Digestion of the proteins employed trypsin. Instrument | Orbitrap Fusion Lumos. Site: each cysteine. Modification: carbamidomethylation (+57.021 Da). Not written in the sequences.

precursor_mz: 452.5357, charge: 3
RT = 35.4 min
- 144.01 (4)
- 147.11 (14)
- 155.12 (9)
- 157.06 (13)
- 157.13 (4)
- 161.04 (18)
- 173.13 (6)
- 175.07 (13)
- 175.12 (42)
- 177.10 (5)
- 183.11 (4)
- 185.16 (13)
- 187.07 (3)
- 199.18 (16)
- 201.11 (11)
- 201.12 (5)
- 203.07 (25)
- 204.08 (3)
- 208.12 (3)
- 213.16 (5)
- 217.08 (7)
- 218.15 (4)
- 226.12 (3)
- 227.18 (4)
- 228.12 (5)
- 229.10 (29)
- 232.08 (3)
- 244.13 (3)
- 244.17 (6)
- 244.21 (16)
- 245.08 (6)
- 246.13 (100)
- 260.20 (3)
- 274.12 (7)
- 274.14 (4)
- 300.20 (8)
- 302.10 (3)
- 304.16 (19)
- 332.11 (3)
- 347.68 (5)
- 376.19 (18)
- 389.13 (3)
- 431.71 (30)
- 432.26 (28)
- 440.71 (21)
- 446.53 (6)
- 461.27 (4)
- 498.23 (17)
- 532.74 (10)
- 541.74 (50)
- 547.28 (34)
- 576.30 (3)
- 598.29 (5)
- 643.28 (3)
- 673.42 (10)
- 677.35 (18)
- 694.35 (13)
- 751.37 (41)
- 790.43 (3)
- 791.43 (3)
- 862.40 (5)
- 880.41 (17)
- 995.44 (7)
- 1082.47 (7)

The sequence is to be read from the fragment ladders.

Precursor neutral mass is 1354.585 Da (m/z 452.5357, charge state 3+).

Reading from the C-terminal end, the y series starts at water plus a proton (19.018):
y1 175.12: +156.10 = R
y2 304.16: +129.04 = E
y3 432.26: +128.10 = K
y4 547.28: +115.02 = D
y5 694.35: +147.07 = F
y6 751.37: +57.02 = G
y7 880.41: +129.04 = E
y8 995.44: +115.03 = D
y9 1082.47: +87.03 = S
From the last y ion to the intact peptide (MH+): 273.12 = possibly C(+57.02) + L/I, or S + W (order not shown)

Reading, N- to C-terminus: <273.12>SDEGFDKER (unresolved stretches are given as masses).

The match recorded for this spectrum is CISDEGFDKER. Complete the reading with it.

273.12 Da is C[+57.0215]I, whose residues add up to 273.115.
Peptide mass: 1354.582 Da (calculated).

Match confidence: 0.99
Peak annotations:
173.13: internal IS-CO
175.07: internal SD-CO
175.12: y1
183.11: internal IS-H2O
187.07: internal EG
201.12: internal IS
203.07: internal SD
208.12: y3-NH3++
217.08: internal DE-CO
244.13: internal DK
245.08: internal DE
246.13: a2
274.12: b2
274.14: y4++
302.10: internal DEG
304.16: y2
332.11: internal SDE
347.68: y5++
376.19: y6++
389.13: internal SDEG
431.71: y7-H2O++
432.26: y3
440.71: y7++
446.53: p-H2O+++
498.23: y8++
532.74: y9-H2O++
541.74: y9++
547.28: y4
598.29: y10++
694.35: y5
751.37: y6
862.40: y7-H2O
880.41: y7
995.44: y8
1082.47: y9